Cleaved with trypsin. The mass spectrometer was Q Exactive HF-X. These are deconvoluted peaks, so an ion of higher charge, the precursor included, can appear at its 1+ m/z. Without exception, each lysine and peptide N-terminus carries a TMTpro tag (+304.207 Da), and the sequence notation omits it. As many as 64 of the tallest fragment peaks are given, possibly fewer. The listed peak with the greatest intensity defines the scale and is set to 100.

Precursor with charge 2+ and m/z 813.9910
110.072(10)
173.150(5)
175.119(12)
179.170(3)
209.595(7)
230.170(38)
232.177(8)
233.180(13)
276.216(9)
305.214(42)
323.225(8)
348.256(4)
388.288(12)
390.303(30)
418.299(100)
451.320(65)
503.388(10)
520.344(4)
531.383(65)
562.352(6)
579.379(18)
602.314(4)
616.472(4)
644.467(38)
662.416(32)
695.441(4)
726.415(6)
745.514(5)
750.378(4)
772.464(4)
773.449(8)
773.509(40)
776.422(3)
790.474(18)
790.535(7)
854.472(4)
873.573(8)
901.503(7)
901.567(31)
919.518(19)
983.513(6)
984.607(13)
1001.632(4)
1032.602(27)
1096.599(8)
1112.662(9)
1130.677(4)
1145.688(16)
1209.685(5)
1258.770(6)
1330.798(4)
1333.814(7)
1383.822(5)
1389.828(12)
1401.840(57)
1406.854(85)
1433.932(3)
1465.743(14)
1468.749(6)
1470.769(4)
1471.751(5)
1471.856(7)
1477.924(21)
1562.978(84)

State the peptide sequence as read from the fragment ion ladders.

Charge 2+ and m/z 813.9910 put the neutral mass of the precursor at 1625.967 Da.

y series read C-terminus first; origin at water plus a proton (19.018):
y1 451.320: +432.302 = K(+304.21)
y2 579.379: +128.059 = Q
y3 726.415: +147.036 = M(+15.99)
y4 854.472: +128.057 = Q
y5 983.513: +129.041 = E
y6 1096.599: +113.086 = L/I
y7 1209.685: +113.086 = L/I
Between the last y ion and the whole peptide (MH+): 417.29 = L/I with the terminal +304.21

b ions in order from the N-terminus, measured from a proton (1.007):
b1 418.299: +417.292 = L/I with the terminal +304.21
b2 531.383: +113.084 = L/I
b3 644.467: +113.084 = L/I
b4 773.509: +129.042 = E
b5 901.567: +128.058 = Q
How far from the last b ion to MH+ minus water? 707.40 = an unresolved gap

The matched peptide reads LILEQM[Oxidation]QK and has a calculated mass of 1625.967 Da. The masses do not tell L from I, so that choice is not read from the ladders.

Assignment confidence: 0.99
Identified fragments: 451.320 y1, 579.379 y2, 726.415 y3, 854.472 y4, 983.513 y5, 1096.599 y6, 1209.685 y7, 418.299 b1, 531.383 b2, 644.467 b3, 773.509 b4, 901.567 b5, 562.352 y2-NH3, 662.416 y3-CH4SO, 790.474 y4-CH4SO, 919.518 y5-CH4SO, 1032.602 y6-CH4SO, 1145.688 y7-CH4SO, 984.607 b6-CH4SO, 1112.662 b7-CH4SO, 390.303 a1, 503.388 a2, 616.472 a3, 745.514 a4, 873.573 a5, 305.214 whole tag